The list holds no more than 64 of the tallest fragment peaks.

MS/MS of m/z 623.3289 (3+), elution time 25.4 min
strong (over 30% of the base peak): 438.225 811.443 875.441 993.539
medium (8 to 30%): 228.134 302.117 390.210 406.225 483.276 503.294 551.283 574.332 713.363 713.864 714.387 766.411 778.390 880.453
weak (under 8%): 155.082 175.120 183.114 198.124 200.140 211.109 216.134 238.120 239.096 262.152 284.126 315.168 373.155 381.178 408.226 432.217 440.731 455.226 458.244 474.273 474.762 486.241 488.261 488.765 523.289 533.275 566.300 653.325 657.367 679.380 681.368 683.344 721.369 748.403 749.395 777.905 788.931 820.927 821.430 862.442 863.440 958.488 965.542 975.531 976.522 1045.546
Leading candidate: LNSKPGPEGLPGM(ox)ALGASR
Conf.: secure
PTMs: oxidation on M13
Molecular formula: C79H134N24O26S
Calculated monoisotopic mass: 1866.9622 Da
Cleavages seen: 13 of 18
Protein: Tumor necrosis factor alpha-induced protein 3 (TNFAIP3, P21580)
Residues whose order the peaks leave open: L1-N2, P5-E8, G16-A17
Peak assignments:
  438.225 y9++
  875.441 y9
  811.443 y9-CH4SO
  993.539 b10
  880.453 b9
  390.210 y4
  574.332 y6
  778.390 y8
  406.225 y9-CH4SO++
  503.294 y5
  551.283 int(PGPEGL)
  714.387 y8-CH4SO
  713.864 y15++ isotope
  713.363 y15++
  302.117 int(PGM(ox))
  228.134 b2
  821.430 y17++ isotope
  216.134 int(SK)
  721.369 y7
  975.531 b10-H2O
  820.927 y17++
  381.178 int(PGPE)
  965.542 a10
  681.368 y15-CH4SO++
  523.289 b5-NH3
  155.082 int(PG)
  440.731 b9++
  657.367 y7-CH4SO
  211.109 b2-NH3
  373.155 int(PGM(ox)A)
  315.168 b3
  862.442 b9-H2O
  175.120 y1
  432.217 b9-NH3++
  486.241 int(PGM(ox)AL)
  788.931 y17-CH4SO++
  198.124 int(SK-H2O)
  200.140 a2
  683.344 b14++
  262.152 y2
  1045.546 y11
  284.126 int(GPE)

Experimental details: Source species: Homo sapiens. Sample conditions: strain: HEK293T; material: virus-like particles; genotype: GAG-A20 (TNFAIP3) bait. Enzyme used for proteolysis: trypsin. Method used for fragmentation: HCD.